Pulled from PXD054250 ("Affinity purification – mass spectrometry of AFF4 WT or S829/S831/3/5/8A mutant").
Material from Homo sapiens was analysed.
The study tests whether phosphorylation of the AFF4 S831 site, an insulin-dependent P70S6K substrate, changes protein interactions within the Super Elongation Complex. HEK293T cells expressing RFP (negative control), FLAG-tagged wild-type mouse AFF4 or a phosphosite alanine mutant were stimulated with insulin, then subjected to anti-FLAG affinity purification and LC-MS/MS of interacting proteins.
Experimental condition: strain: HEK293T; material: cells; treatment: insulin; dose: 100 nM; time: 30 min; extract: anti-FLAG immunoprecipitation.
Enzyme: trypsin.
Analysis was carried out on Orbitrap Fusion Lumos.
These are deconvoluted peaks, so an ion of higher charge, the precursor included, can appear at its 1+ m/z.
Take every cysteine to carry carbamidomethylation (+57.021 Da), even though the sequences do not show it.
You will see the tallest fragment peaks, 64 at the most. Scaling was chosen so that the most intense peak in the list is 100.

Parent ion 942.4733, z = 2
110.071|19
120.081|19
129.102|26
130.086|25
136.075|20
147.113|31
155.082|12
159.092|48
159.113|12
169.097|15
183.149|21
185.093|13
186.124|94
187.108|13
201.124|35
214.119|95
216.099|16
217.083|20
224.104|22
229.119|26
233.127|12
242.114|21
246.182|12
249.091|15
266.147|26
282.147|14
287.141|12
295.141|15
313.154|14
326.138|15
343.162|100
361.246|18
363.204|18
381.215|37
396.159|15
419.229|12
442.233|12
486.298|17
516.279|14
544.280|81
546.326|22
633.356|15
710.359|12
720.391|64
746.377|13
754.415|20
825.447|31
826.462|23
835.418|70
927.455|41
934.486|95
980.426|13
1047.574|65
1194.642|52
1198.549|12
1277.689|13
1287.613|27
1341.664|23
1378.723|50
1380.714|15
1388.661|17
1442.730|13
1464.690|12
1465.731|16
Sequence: NVEVTM(ox)FIVDSSGQTLK - 0.99
Formula: C81H134N20O29S
Intensity explained: 56%
Protein match: Dedicator of cytokinesis protein 4 (DOCK4, Q8N1I0)
Location: 423-439
Species: Homo sapiens
Residues whose order the peaks leave open: N1-V2, G13-Q14, T15-L16
Ions assigned:
mz,ion
343.16,b3+
934.49,y9+
214.12,b2+
186.12,a2+
835.42,y8+
1047.57,y10+
720.39,y7+
1194.64,y11+
1378.72,y13-CH4SO+
201.12,int. VT
147.11,y1+
129.10,y1-H2O+
229.12,int. VE
130.09,y1-NH3+
1341.66,y12+
546.33,y5+
120.08,F immonium
361.25,y3+
326.14,b3-NH3+
249.09,int. TM(ox)
396.16,int. TM(ox)F
633.36,y6+
1442.73,y13+
442.23,b4+